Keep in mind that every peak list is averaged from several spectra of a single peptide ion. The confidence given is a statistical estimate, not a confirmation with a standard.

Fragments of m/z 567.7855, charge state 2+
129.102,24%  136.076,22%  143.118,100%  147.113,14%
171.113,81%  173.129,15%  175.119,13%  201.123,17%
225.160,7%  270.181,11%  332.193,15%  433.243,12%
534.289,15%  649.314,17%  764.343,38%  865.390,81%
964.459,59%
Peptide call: AVVTDDTTGQK (prob. 99%)
Formula: C46H79N13O20
Intensity explained: 92%
Cleavages seen: 8 of 10
Order not fixed by the main ion series: A1-V2, G9-Q10
Fragment assignments:
129.102,24% [y(1)-H2O]  136.076,22% [n/a]  143.118,100% [a(2)]  147.113,14% [y(1)]
171.113,81% [b(2)]  173.129,15% [int. VT-CO]  175.119,13% [n/a]  201.123,17% [int. VT]
225.160,7% [n/a]  270.181,11% [b(3)]  332.193,15% [y(3)]  433.243,12% [y(4)]
534.289,15% [y(5)]  649.314,17% [y(6)]  764.343,38% [y(7)]  865.390,81% [y(8)]
964.459,59% [y(9)]

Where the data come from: Species sampled: Escherichia coli. Peptides were fragmented with HCD.